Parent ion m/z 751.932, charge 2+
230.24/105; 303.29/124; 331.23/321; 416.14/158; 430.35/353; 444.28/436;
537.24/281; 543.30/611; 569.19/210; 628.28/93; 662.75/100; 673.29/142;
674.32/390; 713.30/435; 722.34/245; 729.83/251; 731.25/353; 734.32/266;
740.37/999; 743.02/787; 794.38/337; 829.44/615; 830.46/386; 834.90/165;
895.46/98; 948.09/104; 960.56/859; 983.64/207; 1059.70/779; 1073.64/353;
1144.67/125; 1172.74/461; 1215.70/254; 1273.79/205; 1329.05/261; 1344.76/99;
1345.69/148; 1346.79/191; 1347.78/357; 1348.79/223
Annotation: a1 303.29 | b1 331.23 | a2 416.14 | y4 430.35 | b2 444.28 | b3 543.30 | y6 673.29 | b4 674.32 | b5-H2O 713.30 | b5 731.25 | precursor-H2O 2+ 743.02 | y8 829.44 | y9 960.56 | y10 1059.70 | b8 1073.64 | b9 1144.67 | y11 1172.74 | b10 1215.70
Putative peptide: [TMT6plex]-TIVMGVNEAALR
Estimated confidence: 99%
Modified residues: a TMT 6/10/11-plex tag on the N-terminus
Formula: C62[13C]4H116N17[15N]O19S
Share of listed intensity explained: 59%
Bonds covered: 9 of 11
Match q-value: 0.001
Observed mass: 1501.849 Da
Peptide ends: one end was not made by the enzyme
Order taken from the database: N7-E8, L11-R12

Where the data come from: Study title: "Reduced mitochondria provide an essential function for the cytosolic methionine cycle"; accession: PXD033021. The origin of the sample is Paratrimastix pyriformis. The sample: material: cells; tmt channels: differential centrifugation subcellular fractions (LOPIT). The peptides come from proteins digested with trypsin. Mass spectrometer Orbitrap Fusion, fragmentation CID. The fragment scans are low resolution (about ±0.5 m/z).